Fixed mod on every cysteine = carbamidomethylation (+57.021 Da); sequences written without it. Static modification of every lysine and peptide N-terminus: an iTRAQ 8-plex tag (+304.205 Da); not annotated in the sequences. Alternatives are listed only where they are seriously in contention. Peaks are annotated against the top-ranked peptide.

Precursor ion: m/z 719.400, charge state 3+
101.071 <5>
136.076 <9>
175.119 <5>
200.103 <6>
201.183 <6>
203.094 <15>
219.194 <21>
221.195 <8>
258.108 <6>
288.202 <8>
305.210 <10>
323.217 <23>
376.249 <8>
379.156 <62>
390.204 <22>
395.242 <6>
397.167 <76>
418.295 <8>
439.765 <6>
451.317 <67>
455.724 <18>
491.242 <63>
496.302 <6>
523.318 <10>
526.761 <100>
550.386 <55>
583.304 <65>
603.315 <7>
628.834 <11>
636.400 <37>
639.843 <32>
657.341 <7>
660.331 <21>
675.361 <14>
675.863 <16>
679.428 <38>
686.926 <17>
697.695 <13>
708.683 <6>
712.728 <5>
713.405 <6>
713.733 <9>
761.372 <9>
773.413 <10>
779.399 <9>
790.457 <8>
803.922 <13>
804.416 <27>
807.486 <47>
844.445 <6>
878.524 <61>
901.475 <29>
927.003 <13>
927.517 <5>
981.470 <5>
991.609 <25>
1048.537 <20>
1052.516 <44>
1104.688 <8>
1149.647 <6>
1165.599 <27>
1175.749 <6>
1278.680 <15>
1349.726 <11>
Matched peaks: 451.32 -> y1 +K | 550.39 -> y2 +V | 679.43 -> y3 +E | 807.49 -> y4 +Q | 878.52 -> y5 +A | 439.77 -> y5 2+ | 991.61 -> y6 +L | 496.30 -> y6 2+ | 1104.69 -> y7 +L | 376.25 -> b1 +A | 779.40 -> b5 | 981.47 -> b7 +MA | 1052.52 -> b8 +A | 1165.60 -> b9 +L | 1278.68 -> b10 +L | 1349.73 -> b11 +A | 790.46 -> y4-NH3 | 395.24 -> y4-H2O 2+ | 713.41 -> p-H2O 3+ | 713.73 -> p-NH3 3+ | 101.07 -> immonium Q | 305.21 -> cleaved tag
Peptide candidates: {"AAANM[+15.9949]MAALLAQEVK": "confident"}
Modifications: oxidation on M5
Monoisotopic mass: 2155.1955 Da
Cleavages seen: 10 of 14
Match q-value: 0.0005
Taxon: Phaeodactylum tricornutum
Precursor neutral mass: 2155.178 Da
Order not shown by the fragments: A2-M5, M6-A7

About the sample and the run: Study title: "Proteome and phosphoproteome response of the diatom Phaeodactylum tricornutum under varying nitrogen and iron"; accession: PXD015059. organism=Phaeodactylum tricornutum. Experimental condition: material: cells. Proteolytic enzyme: trypsin. Which instrument? LTQ Orbitrap Velos.